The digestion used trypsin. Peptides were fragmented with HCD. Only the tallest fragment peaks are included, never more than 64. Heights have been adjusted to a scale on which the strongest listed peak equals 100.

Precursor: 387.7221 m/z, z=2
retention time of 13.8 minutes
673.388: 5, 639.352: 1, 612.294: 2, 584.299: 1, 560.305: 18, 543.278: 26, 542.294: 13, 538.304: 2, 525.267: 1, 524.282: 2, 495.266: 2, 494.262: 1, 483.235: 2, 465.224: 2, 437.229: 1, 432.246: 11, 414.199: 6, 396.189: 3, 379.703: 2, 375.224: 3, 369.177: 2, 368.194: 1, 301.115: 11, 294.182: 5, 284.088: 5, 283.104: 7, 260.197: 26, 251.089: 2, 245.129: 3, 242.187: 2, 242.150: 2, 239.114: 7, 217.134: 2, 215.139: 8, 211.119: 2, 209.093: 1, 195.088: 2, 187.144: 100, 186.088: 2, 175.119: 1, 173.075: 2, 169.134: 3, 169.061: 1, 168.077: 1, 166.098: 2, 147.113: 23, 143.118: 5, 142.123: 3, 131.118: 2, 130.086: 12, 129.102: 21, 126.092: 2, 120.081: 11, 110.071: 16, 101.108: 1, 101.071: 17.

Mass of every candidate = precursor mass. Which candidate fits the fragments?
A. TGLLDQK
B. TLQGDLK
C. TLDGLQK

B, TLQGDLK. Tally of matched b and y ions: 2 for A, 7 for B and 4 for C.

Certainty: firm
Interpreted peaks:
| m/z | ion |
|---|---|
| 147.113 | y1 |
| 260.197 | y2 |
| 375.224 | y3 |
| 432.246 | y4 |
| 560.305 | y5 |
| 673.388 | y6 |
| 215.139 | b2 |
| 129.102 | y1-H2O |
| 130.086 | y1-NH3 |
| 242.187 | y2-H2O |
| 542.294 | y5-H2O |
| 543.278 | y5-NH3 |
| 187.144 | a2 |
| 186.088 | internal QG |
| 242.150 | internal LQ |
| 301.115 | internal QGD |
| 414.199 | internal LQGD |
| 101.071 | immonium Q |
| 101.108 | immonium K |